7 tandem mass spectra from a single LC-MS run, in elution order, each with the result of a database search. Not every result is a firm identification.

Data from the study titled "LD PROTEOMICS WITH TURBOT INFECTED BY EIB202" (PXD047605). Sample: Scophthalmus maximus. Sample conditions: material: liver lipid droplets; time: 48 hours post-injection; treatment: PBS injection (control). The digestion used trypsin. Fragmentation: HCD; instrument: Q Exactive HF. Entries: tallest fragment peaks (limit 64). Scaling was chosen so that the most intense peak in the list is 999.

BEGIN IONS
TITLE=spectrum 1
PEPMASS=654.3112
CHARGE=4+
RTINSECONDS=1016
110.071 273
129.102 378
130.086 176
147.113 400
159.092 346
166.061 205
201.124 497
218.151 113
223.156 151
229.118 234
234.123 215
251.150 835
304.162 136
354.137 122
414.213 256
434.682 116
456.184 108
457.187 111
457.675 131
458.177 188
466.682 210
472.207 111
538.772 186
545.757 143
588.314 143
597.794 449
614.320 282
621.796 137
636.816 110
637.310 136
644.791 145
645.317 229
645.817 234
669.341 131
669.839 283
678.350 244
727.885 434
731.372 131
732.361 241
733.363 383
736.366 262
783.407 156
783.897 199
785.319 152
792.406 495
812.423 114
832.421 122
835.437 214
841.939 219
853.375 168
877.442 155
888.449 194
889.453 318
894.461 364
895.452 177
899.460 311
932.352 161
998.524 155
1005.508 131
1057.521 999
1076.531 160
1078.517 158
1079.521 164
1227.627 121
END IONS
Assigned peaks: 147.113 (y1 +K); 812.423 (y7); 899.460 (y8 +S); 998.524 (y9 +V); 1227.627 (y11 +TQ); 614.320 (y11++); 678.350 (y12++ +Q); 727.885 (y13++ +V); 792.406 (y14++ +E); 841.939 (y15++ +V); 1079.521 (y19++); 457.187 (b3 +TW[Dioxidation]H); 932.352 (b7); 466.682 (b7++); 129.102 (y1-H2O); 130.086 (y1-NH3); 669.341 (y12-H2O++); 669.839 (y12-NH3++); 783.407 (y14-H2O++); 783.897 (y14-NH3++); 457.675 (b7-H2O++); 110.071 (immonium H); 159.092 (immonium W)
Suggested sequence: TW[Dioxidation]HESQMVEVQTQVSHNTEALK
Confidence in the match: 35%
Alternatives: other, 65%

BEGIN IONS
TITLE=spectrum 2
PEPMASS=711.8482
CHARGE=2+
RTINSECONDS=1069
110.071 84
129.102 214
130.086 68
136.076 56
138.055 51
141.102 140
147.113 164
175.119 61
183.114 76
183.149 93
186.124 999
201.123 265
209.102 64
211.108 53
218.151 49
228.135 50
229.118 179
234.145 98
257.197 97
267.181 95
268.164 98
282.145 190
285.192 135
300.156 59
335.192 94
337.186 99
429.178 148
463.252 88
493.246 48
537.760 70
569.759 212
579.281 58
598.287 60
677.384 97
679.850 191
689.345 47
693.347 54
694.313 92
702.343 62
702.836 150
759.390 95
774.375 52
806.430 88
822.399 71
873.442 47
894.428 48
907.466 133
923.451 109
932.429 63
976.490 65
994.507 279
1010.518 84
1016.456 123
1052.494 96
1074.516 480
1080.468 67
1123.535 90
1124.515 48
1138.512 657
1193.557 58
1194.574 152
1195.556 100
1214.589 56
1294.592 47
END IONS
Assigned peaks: 147.113 (y1 +K); 234.145 (y2 +S); 335.192 (y3 +T); 463.252 (y4 +Q); 677.384 (y6 +TI); 806.430 (y7 +E); 907.466 (y8 +T); 976.490 (y9 +S[Dehydrated]); 1123.535 (y10 +M[Oxidation]); 1194.574 (y11 +A); 229.118 (b2 +EV); 300.156 (b3 +A); 129.102 (y1-H2O); 130.086 (y1-NH3); 211.108 (b2-H2O); 282.145 (b3-H2O); 429.178 (b4-H2O); 201.123 (a2); 702.836 (parent-H2O++)
Suggested sequence: EVAM[Oxidation]S[Dehydrated]TETIQTSK
Confidence in the match: 80%
Alternatives: EVAM[Oxidation]ST[Dehydrated]ETIQTSK, 5%
Positional isomers that this scan does not fully resolve.

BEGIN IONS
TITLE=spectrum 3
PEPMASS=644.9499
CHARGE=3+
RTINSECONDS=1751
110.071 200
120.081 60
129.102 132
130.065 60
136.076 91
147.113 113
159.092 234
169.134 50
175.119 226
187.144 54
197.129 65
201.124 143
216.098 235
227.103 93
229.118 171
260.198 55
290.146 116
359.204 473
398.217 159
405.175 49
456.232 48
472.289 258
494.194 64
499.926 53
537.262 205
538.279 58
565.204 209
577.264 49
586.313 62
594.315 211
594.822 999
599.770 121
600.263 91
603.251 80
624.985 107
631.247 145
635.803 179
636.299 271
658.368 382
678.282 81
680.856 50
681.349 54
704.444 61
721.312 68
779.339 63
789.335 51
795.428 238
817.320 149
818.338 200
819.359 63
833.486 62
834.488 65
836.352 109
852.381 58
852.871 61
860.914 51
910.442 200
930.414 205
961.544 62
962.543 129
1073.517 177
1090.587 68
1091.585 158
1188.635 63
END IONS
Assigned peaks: 175.119 (y1 +R); 290.146 (y2 +D); 405.175 (y3 +D); 565.204 (y4 +C[Carbamidomethyl]); 678.282 (y5 +I); 779.339 (y6 +T); 836.352 (y7 +G); 852.871 (y14++); 229.118 (b2 +VE); 818.338 (y7-H2O); 201.124 (a2); 110.071 (immonium H); 136.076 (immonium Y); 159.092 (immonium W)
Suggested sequence: VEVYHDGQ[Ammonia-loss]WGTIC[Carbamidomethyl]DDR
Confidence in the match: 35%
Alternatives: other, 65%

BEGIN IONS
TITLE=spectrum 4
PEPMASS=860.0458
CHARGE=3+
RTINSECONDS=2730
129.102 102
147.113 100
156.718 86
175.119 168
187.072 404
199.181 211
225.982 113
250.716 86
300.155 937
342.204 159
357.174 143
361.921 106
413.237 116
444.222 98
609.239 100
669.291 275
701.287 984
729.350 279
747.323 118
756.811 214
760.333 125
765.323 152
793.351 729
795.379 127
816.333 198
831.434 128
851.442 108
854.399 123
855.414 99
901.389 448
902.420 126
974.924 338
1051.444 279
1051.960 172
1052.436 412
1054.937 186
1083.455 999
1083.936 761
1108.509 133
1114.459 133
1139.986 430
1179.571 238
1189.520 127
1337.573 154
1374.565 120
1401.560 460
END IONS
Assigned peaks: 175.119 (y1 +R); 793.351 (y7); 1052.436 (y10 +GSD); 1401.560 (y13 +PN[Deamidated]H); 701.287 (y13++); 816.333 (y15++ +TE); 901.389 (y17++ +GL); 974.924 (y18++ +F); 1054.937 (y19++ +C[Carbamidomethyl]); 1083.455 (y20++ +G); 1139.986 (y21++ +L); 760.333 (y21+++); 187.072 (b2 +GE); 300.155 (b3 +I); 413.237 (b4 +L); 729.350 (y7-CH4SO); 1337.573 (y13-CH4SO); 669.291 (y13-CH4SO++); 756.811 (y14-H2O++); 1051.444 (y20-CH4SO++)
Suggested sequence: GEILGC[Carbamidomethyl]FGLTEPN[Deamidated]HGSDPSGM[Oxidation]ETR
Confidence in the match: 85%
Alternatives: other, 15%

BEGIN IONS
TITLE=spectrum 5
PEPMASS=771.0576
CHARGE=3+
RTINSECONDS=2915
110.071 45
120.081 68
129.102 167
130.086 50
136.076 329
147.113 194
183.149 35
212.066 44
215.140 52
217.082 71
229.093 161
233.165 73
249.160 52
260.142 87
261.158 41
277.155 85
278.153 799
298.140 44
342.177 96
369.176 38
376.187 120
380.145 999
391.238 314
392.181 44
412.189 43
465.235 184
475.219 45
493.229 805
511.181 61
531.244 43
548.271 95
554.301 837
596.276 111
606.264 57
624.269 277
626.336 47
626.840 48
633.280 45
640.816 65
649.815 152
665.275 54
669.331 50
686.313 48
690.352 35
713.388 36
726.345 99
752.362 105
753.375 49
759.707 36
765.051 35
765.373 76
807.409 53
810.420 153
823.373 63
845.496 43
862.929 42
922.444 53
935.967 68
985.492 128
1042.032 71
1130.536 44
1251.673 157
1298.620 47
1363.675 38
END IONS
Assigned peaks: 147.113 (y1 +K); 261.158 (y2 +N); 686.313 (y5 +YN[Deamidated]F); 823.373 (y6 +H); 412.189 (y6++); 922.444 (y7 +V); 1363.675 (y11); 807.409 (y13++ +HI); 935.967 (y15++ +EQ); 985.492 (y16++ +V); 1042.032 (y17++ +L); 229.093 (b2 +NN); 342.177 (b3 +L); 129.102 (y1-H2O); 130.086 (y1-NH3); 862.929 (y14-NH3++); 212.066 (b2-NH3); 765.051 (parent-H2O+++); 765.373 (parent-NH3+++); 110.071 (immonium H); 120.081 (immonium F); 136.076 (immonium Y)
Suggested sequence: NNLVEQHIQDVVVHYN[Deamidated]FNK
Confidence in the match: 45%
Alternatives: NNLVEQHIQDVVVHYNFN[Deamidated]K, 45%
Positional isomers that this scan does not fully resolve.

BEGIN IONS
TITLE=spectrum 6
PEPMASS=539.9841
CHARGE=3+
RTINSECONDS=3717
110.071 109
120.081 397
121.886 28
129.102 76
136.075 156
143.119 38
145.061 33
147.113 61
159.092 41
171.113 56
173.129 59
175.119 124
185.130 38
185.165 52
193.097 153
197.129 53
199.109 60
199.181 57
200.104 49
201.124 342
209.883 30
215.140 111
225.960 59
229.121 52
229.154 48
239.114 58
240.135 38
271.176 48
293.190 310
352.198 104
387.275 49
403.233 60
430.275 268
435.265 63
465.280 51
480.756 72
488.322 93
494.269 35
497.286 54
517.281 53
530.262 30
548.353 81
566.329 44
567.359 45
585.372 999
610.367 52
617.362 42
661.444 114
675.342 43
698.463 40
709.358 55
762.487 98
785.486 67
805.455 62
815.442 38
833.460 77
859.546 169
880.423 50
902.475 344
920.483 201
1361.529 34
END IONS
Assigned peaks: 175.119 (y1 +R); 387.275 (y3 +VL); 488.322 (y4 +T); 585.372 (y5 +P); 293.190 (y5++); 698.463 (y6 +I); 785.486 (y7 +S); 239.114 (b2 +TH); 352.198 (b3 +L); 465.280 (b4 +L); 566.329 (b5 +T); 833.460 (b8 +D[Dehydrated]GL); 920.483 (b9 +S); 517.281 (b10++ +I); 271.176 (y2-NH3); 567.359 (y5-H2O); 815.442 (b8-H2O); 902.475 (b9-H2O); 805.455 (a8); 143.119 (int GL-CO); 171.113 (int GL); 173.129 (int LS-CO); 197.129 (int LT-H2O); 199.109 (int PT); 201.124 (int LS); 215.140 (int LT); 110.071 (immonium H)
Suggested sequence: THLLTD[Dehydrated]GLSIPTVLR
Confidence in the match: 75%
Alternatives: THLLT[Dehydrated]DGLSIPTVLR, 10%; other, 15%
Positional isomers that this scan does not fully resolve.

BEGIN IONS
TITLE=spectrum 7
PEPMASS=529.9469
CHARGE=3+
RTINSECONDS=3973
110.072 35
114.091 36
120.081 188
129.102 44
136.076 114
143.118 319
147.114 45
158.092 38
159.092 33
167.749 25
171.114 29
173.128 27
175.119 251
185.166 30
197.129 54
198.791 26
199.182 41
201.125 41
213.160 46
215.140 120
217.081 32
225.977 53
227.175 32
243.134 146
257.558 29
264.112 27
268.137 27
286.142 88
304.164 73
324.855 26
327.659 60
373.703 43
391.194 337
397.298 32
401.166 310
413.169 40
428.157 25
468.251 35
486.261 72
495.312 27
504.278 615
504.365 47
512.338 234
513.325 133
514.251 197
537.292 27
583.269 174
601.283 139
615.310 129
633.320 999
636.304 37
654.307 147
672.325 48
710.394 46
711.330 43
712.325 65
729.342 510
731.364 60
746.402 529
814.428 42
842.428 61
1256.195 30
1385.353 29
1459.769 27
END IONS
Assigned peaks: 175.119 (y1 +R); 304.164 (y2 +E); 391.194 (y3 +S); 504.278 (y4 +L); 633.320 (y5 +E); 746.402 (y6 +L); 373.703 (y6++); 171.114 (b1 +[Carbamidomethyl]-I); 286.142 (b2 +D); 401.166 (b3 +D); 514.251 (b4 +L); 601.283 (b5 +S); 672.325 (b6 +A); 729.342 (b7 +G); 842.428 (b8 +L); 158.092 (y1-NH3); 486.261 (y4-H2O); 615.310 (y5-H2O); 583.269 (b5-H2O); 654.307 (b6-H2O); 711.330 (b7-H2O); 143.118 (a1); 814.428 (a8); 173.128 (int LS-CO); 199.182 (int LL-CO); 201.125 (int LS); 215.140 (int LE-CO); 217.081 (int SE); 227.175 (int LL); 243.134 (int LE)
Suggested sequence: [Carbamidomethyl]-IDDLSAGLLELSER
Confidence in the match: 90%